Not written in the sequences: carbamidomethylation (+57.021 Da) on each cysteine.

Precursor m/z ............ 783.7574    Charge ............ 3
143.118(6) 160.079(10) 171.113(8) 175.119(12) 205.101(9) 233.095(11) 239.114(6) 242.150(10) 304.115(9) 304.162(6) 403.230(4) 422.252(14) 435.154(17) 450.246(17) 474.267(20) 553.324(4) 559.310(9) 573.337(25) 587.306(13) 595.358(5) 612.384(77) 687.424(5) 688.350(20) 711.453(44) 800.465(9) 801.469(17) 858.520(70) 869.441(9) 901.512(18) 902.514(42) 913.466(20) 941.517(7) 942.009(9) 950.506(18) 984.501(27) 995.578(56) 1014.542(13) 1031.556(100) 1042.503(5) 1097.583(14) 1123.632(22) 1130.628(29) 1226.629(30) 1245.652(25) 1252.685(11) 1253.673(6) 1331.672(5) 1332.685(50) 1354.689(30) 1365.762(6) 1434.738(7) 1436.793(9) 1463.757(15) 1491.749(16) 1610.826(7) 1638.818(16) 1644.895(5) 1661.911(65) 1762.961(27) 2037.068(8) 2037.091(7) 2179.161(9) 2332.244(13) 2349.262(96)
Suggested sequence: AVAAHHTPQALEQHFVPLVQR
Conf.: very strong, 99%
Formula: C106H165N33O28
Calculated monoisotopic mass: 2348.2502 Da
Error: +0.1 ppm
Matched intensity: 64%
Bond coverage: 15 of 20
Measured neutral mass: 2348.250 Da
Stretches of unproven order: A1-V2, P8-Q9, P17-Q20
Peak annotations: {"precursor": 2349.262, "y5": 612.384, "y7": 858.520, "y14": 1661.911, "y8": 995.578, "y6": 711.453, "b13": 1354.689, "b12": 1226.629, "b10": 984.501, "y15": 1762.961, "y9": 1123.632, "b7": 688.350, "b9": 913.466, "y16++": 950.506, "b5": 450.246, "b15": 1638.818, "b14": 1491.749, "a14": 1463.757, "a5": 422.252, "b11": 1097.583, "b6": 587.306, "y1": 175.119, "y10": 1252.685, "b3": 242.150, "y19": 2179.161, "y16-NH3++": 942.009, "y12": 1436.793, "b16++": 869.441, "a6": 559.310, "b2": 171.113, "y17": 2037.068, "a15": 1610.826, "y16-H2O++": 941.517, "y11": 1365.762, "internal HT": 239.114, "a2": 143.118, "y5-NH3": 595.358, "y14-NH3": 1644.895}

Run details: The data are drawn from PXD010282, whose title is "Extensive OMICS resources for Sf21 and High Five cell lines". Organisms in this study: Spodoptera frugiperda and Trichoplusia ni. Sample conditions: strain: High Five; material: cells; extract: tryptic peptides, high pH reversed-phase prefractionated; method: MaxQuant Andromeda peak list, HCD FTMS. The digestion used trypsin. Processing: isotope clusters collapsed and converted to charge 1; other peaks left as measured.